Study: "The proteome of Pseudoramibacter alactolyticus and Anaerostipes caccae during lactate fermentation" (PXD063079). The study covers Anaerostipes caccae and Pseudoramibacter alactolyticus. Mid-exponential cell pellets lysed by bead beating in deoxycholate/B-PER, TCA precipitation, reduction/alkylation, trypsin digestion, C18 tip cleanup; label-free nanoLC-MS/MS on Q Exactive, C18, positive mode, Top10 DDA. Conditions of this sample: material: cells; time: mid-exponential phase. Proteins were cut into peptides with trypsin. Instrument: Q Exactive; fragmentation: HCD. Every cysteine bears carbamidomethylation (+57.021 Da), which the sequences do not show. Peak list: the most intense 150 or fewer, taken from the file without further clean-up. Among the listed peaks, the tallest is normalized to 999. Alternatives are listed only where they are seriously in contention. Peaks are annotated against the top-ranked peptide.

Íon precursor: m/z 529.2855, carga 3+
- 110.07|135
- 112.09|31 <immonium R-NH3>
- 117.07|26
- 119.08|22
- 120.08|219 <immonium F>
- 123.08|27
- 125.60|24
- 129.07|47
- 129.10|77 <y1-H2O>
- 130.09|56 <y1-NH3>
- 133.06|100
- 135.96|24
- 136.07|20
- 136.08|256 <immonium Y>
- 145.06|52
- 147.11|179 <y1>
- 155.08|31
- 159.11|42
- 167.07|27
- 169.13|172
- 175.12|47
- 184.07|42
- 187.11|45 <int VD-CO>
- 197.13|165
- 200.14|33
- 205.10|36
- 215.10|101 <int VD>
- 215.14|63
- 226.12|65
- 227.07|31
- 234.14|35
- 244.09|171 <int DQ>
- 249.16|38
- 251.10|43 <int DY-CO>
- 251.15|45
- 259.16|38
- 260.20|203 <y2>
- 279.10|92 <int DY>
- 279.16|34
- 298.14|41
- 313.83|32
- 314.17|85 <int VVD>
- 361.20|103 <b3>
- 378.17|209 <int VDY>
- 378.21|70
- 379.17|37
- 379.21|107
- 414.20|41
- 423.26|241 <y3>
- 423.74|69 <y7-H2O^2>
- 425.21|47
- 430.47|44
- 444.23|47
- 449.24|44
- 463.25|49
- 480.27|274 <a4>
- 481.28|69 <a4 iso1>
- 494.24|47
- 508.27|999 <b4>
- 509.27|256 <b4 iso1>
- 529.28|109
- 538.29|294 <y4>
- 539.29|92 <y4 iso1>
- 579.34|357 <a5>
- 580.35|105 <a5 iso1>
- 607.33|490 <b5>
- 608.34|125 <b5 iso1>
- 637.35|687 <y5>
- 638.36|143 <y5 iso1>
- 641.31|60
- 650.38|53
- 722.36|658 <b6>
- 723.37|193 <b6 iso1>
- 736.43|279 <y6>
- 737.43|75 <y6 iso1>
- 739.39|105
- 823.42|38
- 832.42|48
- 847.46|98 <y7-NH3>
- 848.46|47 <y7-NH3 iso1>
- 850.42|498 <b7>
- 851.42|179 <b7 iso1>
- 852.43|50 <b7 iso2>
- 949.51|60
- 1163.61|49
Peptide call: RFGFVDQVVDYLK 99%
Calculated monoisotopic mass: 1584.8300 Da
Precursor error: +2.9 ppm
Explained intensity: 76%
Protein: NADPH-dependent butanol dehydrogenase (adh, B0ME48)
Location: 39-51
Precursor neutral mass: 1584.835 Da
Residues whose order the peaks leave open: R1-G3